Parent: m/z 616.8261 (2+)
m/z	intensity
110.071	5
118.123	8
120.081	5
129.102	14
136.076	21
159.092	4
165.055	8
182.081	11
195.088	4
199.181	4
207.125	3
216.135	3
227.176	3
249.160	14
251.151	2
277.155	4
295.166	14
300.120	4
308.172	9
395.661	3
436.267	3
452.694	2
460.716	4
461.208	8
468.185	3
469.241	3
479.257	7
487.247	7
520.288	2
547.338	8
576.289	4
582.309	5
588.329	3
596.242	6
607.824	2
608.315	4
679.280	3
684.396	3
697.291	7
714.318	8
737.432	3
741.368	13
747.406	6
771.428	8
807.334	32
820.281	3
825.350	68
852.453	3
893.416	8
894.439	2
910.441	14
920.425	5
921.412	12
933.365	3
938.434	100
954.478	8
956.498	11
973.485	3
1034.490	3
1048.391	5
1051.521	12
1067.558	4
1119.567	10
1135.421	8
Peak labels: 741.368 is y7; 956.498 is y9; 1119.567 is y10; 277.155 is b2; 295.166 is b5++; 954.478 is b9; 1067.558 is b10; 852.453 is y8-NH3; 249.160 is a2; 607.824 is prec-H2O++; 608.315 is prec-NH3++; 576.289 is internal-PGGHNL; 110.071 is immonium H; 120.081 is immonium F; 136.076 is immonium Y
Sequences that fit:
1) IYSKPGGHNLF (99%)
PTMs: none; Chemical formula: C58H85N15O15; Calculated monoisotopic mass: 1231.6350 Da; Mass error: +2.2 ppm; Backbone bonds with an ion: 6 of 10; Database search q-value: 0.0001; Order not shown by the fragments: S3-K4, G6-N9
Probable co-eluting peptide: NTDHQTQLLY [z=2] - 182.081 is y1; 468.185 is b4; 596.242 is b5; 697.291 is b6; 825.350 is b7; 938.434 is b8; 1051.521 is b9

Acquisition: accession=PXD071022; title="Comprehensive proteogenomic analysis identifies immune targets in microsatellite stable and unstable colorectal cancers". Sample from Homo sapiens. Recorded for this sample: material: primary tumor tissue (colon); clinical group: colorectal adenocarcinoma; extract: HLA class I peptides (W6/32 immunoprecipitation). The analysis was done without digesting the sample with a protease. Acquisition instrument: Orbitrap Ascend.